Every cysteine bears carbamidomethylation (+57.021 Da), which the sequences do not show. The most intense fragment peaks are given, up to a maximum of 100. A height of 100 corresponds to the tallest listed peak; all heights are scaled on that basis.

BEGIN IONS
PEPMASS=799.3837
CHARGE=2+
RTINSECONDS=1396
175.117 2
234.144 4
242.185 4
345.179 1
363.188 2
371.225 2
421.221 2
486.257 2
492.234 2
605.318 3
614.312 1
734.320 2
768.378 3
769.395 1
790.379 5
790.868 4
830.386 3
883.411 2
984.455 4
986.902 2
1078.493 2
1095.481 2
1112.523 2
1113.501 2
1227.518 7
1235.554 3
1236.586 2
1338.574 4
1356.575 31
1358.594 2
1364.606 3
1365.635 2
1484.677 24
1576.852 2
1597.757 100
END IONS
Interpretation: IKEDQTDYLEESK
Confidence: firm, 99%
Modified residues: none | Chemical formula: C68H108N16O28 | Mass error: +0.6 ppm | Intensity explained: 91% | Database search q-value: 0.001 | Source protein: Heat shock protein 83 (Hsp83, P02828) | Position in protein: 178-190 | Species: Drosophila melanogaster | Precursor neutral mass: 1596.753 Da | Peptide ends: one end was not made by the enzyme | Order not fixed by the main ion series: S12-K13
Peaks accounted for: 234.144 = y2 +SK, 363.188 = y3 +E, 492.234 = y4 +E, 605.318 = y5 +L, 768.378 = y6 +Y, 883.411 = y7 +D, 984.455 = y8 +T, 1112.523 = y9 +Q, 1227.518 = y10 +D, 1356.575 = y11 +E, 1484.677 = y12 +K, 242.185 = b2 +IK, 371.225 = b3 +E, 486.257 = b4 +D, 614.312 = b5 +Q, 830.386 = b7 +TD, 1364.606 = b11, 345.179 = y3-H2O, 1095.481 = y9-NH3, 1338.574 = y11-H2O, 734.320 = y12-NH3 2+, 790.379 = parent-H2O 2+, 790.868 = parent-NH3 2+, 1597.757 = parent

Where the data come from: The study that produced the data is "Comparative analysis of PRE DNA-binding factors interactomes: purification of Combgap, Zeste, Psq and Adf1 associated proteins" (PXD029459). Sample from Drosophila melanogaster. Affinity purification coupled to mass spectrometry was used to identify proteins associated with four Polycomb Response Element DNA-binding factors (Combgap, Psq, Zeste and Adf1) in Drosophila. Nuclear extracts from S2 cells were immunoprecipitated with polyclonal antibodies against each factor or with non-immune rabbit IgG as a control, each in triplicate. Sample conditions: strain: S2 cells; material: nuclear extract; extract: immunoprecipitation eluate. Cleaved with trypsin. The peptides were measured on Orbitrap Fusion Lumos.